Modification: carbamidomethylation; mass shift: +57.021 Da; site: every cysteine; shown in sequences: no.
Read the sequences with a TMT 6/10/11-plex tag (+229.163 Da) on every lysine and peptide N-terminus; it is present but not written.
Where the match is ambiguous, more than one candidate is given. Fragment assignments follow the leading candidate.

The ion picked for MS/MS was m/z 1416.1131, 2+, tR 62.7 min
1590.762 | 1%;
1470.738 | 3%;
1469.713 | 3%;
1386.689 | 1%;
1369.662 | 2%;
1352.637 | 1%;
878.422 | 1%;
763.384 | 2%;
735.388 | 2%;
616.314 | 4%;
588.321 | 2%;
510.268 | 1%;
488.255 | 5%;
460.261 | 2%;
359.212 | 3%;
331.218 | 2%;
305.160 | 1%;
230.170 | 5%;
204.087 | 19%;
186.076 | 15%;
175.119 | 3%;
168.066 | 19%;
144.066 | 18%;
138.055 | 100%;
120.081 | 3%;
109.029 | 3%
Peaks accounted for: none
Peptide: unknown
Precursor neutral mass: 2830.212 Da

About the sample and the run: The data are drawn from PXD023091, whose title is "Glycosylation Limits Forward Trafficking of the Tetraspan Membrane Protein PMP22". The origin of the sample is Homo sapiens. The study asks how N-glycosylation and ER quality control factors limit plasma membrane trafficking of PMP22 and its Charcot-Marie-Tooth disease variants. Myc-tagged wild type, glycosylation-deficient N41Q and unstable L16P PMP22 were expressed in HEK293 cells and co-immunoprecipitated with anti-myc beads; interacting proteins were quantified by TMT 6-plex against mock (untagged) controls. Sample details: strain: HEK293; material: cell lysate; treatment: anti-myc co-immunoprecipitation (PMP22 bait); extract: anti-myc immunoprecipitate; method: TMT 6-plex, MudPIT LC-MS/MS. The protease here was trypsin. Which fragmentation method? HCD.